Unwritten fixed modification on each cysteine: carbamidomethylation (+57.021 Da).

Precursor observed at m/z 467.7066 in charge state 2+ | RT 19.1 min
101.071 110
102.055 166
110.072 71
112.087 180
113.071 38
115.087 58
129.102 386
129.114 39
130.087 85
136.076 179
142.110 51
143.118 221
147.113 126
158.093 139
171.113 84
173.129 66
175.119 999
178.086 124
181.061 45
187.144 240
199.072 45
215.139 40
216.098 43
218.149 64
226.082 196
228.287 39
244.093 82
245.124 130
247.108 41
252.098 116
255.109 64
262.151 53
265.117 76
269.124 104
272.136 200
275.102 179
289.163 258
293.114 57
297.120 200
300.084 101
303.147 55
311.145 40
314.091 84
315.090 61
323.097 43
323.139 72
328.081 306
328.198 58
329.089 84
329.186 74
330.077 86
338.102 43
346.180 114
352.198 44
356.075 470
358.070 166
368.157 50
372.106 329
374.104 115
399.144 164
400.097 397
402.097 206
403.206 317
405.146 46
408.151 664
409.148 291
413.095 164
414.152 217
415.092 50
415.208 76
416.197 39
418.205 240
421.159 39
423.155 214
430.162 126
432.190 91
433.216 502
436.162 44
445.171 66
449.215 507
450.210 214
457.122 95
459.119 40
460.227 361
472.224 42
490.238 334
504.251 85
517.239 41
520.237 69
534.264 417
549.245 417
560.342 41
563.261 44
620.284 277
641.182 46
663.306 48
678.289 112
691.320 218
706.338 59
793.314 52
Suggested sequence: ENAAMENR
How sure: 99%
Not ruled out: -
PTMs: none
Calculated monoisotopic mass: 933.3974 Da
Mass error: +1.3 ppm
Matched intensity: 24%
Cleavages seen: 6 of 7
Fragment assignments: 102.055 [a1]; 112.087 [Imm-R-NH3]; 129.114 [Imm-R]; 158.093 [y1-NH3]; 175.119 [y1]; 216.098 [a2]; 226.082 [b2-H2O]; 244.093 [b2]; 272.136 [y2-NH3]; 289.163 [y2]; 297.120 [b3-H2O]; 368.157 [b4-H2O]; 418.205 [y3]; 549.245 [y4]; 620.284 [y5]; 691.320 [y6]

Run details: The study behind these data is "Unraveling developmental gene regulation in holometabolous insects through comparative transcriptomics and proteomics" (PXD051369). The sample originates from Bombyx mori. The sample: material: whole animal; time: egg, freshly laid (white); stage: egg. Digestion protease: trypsin. Data were collected with HCD fragmentation on Orbitrap Exploris 480.